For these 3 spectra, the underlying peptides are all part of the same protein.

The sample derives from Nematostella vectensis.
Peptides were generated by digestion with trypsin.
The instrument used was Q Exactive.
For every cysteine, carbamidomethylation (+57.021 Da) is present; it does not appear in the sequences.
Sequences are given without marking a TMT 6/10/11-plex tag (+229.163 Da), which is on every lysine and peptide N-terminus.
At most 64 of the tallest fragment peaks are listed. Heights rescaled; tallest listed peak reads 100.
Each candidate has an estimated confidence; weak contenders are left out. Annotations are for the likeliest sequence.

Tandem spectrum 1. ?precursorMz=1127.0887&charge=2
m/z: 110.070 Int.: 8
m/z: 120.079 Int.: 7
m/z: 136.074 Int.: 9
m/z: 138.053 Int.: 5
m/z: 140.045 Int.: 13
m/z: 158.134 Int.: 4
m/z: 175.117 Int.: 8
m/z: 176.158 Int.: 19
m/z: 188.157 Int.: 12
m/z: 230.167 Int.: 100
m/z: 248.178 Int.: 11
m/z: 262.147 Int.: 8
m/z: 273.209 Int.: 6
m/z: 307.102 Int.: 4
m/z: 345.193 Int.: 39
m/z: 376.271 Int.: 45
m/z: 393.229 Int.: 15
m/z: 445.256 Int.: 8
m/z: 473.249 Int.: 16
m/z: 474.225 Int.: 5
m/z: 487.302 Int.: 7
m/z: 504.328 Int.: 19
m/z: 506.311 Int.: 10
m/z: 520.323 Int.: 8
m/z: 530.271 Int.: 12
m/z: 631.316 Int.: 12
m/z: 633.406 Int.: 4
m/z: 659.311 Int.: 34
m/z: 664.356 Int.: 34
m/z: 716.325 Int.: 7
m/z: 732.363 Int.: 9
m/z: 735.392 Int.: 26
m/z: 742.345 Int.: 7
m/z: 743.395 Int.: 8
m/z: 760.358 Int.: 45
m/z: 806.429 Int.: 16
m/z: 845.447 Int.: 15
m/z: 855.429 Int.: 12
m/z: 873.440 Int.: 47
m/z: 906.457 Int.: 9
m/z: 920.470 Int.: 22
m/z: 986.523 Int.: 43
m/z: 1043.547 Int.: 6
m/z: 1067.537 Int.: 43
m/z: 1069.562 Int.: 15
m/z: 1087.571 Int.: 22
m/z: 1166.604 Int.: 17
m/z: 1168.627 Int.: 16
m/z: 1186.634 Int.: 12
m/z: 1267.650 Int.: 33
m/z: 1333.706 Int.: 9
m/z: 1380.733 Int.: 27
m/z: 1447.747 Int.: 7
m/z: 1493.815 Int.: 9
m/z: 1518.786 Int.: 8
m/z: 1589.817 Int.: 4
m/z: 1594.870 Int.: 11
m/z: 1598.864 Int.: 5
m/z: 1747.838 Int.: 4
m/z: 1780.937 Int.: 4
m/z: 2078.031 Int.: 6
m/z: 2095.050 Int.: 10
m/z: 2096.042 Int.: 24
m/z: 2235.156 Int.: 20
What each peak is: Imm-F = 120.079; intact tag = 230.167; b1 = 345.193; y1 = 376.271; a2 = 445.256; b2 = 473.249; y2-NH3 = 487.302; y2 = 504.328; b3 = 530.271; a4 = 631.316; b4 = 659.311; y3 = 664.356; a5 = 732.363; y4 = 735.392; b5-H2O = 742.345; b5 = 760.358; y5 = 806.429; a6 = 845.447; b6-H2O = 855.429; b6 = 873.440; y6 = 920.470; b7 = 986.523; y7 = 1067.537; b8-H2O = 1069.562; b8 = 1087.571; y8 = 1166.604; b9-H2O = 1168.627; b9 = 1186.634; y9 = 1267.650; b10 = 1333.706; y10 = 1380.733; b11 = 1447.747; y11 = 1493.815; b12 = 1518.786; b13 = 1589.817; y12 = 1594.870; y14 = 1780.937
Ranking: {"DQGETILTVFNAACQK": "highly likely"}

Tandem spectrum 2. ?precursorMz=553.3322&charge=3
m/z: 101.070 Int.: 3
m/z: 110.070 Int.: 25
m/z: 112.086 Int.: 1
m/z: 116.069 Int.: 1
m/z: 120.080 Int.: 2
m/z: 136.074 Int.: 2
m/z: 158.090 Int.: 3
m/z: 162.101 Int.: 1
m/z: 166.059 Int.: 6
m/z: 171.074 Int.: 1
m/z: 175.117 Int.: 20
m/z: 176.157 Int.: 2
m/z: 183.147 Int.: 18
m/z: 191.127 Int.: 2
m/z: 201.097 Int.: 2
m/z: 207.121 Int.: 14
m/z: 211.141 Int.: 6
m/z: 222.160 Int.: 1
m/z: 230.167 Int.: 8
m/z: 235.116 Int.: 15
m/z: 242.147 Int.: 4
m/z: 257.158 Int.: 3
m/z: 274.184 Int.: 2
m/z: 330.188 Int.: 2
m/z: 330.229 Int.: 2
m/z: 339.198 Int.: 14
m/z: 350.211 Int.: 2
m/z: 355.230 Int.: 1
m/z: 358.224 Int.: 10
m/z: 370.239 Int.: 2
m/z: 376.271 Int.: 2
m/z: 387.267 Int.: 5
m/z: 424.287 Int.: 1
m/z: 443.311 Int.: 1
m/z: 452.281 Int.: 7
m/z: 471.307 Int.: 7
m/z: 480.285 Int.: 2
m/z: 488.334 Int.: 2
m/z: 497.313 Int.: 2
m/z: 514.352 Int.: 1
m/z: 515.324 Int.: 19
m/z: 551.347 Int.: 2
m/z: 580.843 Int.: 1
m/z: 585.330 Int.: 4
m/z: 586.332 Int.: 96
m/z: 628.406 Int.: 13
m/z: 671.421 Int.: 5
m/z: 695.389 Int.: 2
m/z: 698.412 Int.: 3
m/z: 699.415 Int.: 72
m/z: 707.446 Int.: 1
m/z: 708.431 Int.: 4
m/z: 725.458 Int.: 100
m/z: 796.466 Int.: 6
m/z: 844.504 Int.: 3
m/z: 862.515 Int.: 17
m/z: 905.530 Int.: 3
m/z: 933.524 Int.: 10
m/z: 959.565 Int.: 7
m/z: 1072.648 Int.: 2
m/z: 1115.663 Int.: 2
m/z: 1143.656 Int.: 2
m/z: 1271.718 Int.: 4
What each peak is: Imm-Q = 101.070; Imm-H = 110.070; Imm-R-NH3 = 112.086; y1-NH3 = 158.090; y1 = 175.117; LP-CO internal = 183.147; PH-CO internal = 207.121; LP internal = 211.141; intact tag = 230.167; PH internal = 235.116; IQ internal = 242.147; y2-NH3 = 257.158; y2 = 274.184; a1 = 330.229; PIQ internal = 339.198; IQL internal = 355.230; b1 = 358.224; y3-NH3 = 370.239; y3 = 387.267; a2 = 443.311; PIQL internal = 452.281; b2 = 471.307; y8 2+ = 480.285; y4-H2O = 497.313; y4 = 515.324; PIQLV internal = 551.347; y10-H2O 2+ = 585.330; b3 = 586.332; y5 = 628.406; a4 = 671.421; b4 = 699.415; y6-NH3 = 708.431; y6 = 725.458; b5 = 796.466; y7 = 862.515; a6 = 905.530; b6 = 933.524; y8 = 959.565; y9 = 1072.648; a8 = 1115.663; b8 = 1143.656; b9 = 1271.718
Ranking: {"QLDLPHPIQLVR": "almost certain"}

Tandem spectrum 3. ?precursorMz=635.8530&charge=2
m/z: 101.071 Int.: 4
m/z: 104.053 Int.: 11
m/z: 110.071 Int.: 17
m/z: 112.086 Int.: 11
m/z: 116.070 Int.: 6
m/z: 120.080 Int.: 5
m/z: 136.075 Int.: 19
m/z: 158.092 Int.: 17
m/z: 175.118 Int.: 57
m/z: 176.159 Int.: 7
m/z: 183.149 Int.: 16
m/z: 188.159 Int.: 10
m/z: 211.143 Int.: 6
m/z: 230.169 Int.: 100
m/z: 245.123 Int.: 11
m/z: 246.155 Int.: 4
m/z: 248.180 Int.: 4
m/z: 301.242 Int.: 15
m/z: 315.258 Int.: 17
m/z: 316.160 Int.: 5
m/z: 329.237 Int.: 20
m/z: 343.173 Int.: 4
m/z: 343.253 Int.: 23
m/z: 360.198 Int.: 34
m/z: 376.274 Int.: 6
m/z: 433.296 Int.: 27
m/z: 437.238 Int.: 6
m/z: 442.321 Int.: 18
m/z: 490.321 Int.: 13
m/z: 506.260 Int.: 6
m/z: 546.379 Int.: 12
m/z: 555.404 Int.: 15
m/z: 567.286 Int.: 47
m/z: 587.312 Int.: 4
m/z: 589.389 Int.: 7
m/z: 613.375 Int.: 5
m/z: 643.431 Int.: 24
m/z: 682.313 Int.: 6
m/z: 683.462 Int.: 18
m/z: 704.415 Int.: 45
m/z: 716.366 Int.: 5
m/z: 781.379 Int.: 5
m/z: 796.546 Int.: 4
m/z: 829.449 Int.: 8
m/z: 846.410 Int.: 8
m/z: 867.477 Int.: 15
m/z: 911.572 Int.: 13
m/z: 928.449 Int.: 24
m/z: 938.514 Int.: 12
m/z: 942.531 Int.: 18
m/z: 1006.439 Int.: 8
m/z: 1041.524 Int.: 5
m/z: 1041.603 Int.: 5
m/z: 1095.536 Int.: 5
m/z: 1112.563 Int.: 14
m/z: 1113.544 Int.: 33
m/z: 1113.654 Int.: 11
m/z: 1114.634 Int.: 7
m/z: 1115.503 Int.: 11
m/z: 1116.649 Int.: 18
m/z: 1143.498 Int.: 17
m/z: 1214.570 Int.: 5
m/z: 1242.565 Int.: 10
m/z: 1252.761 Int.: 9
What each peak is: Imm-R-NH3 = 112.086; Imm-F = 120.080; Imm-Y = 136.075; y1-NH3 = 158.092; y1 = 175.118; intact tag = 230.169; y2-NH3 = 245.123; a1 = 315.258; y3-NH3 = 316.160; b1 = 343.253; b2 = 490.321; y5 = 567.286; b3 = 589.389; y6 = 682.313; b4 = 704.415; y7 = 781.379; b5 = 867.477; y8 = 928.449; b6 = 938.514
Ranking: {"IFVDYAASR": "almost certain"}

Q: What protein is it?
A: RRM domain-containing protein (NEMVEDRAFT_v1g210983, A7SEF0).

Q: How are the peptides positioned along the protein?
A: IFVDYAASR (92-100), DQGETILTVFNAACQK (226-241), QLDLPHPIQLVR (400-411).

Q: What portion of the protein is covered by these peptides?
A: 8% of the sequence (37 out of 487 residues).